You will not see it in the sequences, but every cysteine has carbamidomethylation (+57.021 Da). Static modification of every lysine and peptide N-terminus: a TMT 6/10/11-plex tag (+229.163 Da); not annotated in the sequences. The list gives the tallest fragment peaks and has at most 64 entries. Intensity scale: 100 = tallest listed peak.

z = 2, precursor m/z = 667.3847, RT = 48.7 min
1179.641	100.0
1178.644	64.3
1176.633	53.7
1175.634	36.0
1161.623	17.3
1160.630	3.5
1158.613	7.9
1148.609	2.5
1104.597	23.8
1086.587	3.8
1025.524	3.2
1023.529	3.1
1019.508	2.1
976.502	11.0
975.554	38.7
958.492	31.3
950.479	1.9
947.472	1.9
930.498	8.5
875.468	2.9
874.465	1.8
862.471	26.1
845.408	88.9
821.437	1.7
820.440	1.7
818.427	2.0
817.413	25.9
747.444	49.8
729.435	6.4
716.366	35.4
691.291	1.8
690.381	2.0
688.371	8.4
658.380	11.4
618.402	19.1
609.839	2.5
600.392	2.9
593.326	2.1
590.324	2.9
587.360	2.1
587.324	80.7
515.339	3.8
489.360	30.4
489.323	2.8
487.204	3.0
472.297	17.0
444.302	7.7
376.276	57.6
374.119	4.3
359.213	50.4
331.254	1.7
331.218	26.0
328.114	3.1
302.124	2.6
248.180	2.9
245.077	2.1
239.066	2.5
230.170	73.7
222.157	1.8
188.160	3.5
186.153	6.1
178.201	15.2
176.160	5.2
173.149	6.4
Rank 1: ELDEEIK
Certainty: 90%
Alternative assignments: EIDEELK, probability 10%
These differ only by I and L, which have the same mass.
Mods: only the fixed ones | Precursor mass error: +0.5 ppm | Share of listed intensity explained: 63% | Precursor neutral mass: 1332.755 Da | Residues whose order the peaks leave open: none
What each peak is, taking the likeliest candidate: 376.276 (y1), 489.360 (y2), 618.402 (y3), 747.444 (y4), 862.471 (y5), 975.554 (y6), 359.213 (b1), 472.297 (b2), 587.324 (b3), 716.366 (b4), 845.408 (b5), 958.492 (b6), 600.392 (y3-H2O), 729.435 (y4-H2O), 331.218 (a1), 444.302 (a2), 688.371 (a4), 817.413 (a5), 930.498 (a6), 658.380 (prec-H2O++), 245.077 (int DE), 374.119 (int DEE), 487.204 (int LDEE), 230.170 (whole tag)

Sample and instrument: The sample is from Mus musculus. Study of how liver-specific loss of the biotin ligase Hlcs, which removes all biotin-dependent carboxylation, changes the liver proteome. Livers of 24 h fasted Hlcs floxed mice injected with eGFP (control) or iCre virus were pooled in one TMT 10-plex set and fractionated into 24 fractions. Recorded for this sample: run type: fraction series; material: liver; genotype: Hlcs floxed; time: 24 h fasted; tmt mix: eGFP-injected control and iCre-injected Hlcs liver knockout; fraction: 12. Enzyme: trypsin. Peptides were fragmented with HCD and the spectra were recorded on Orbitrap Fusion Lumos.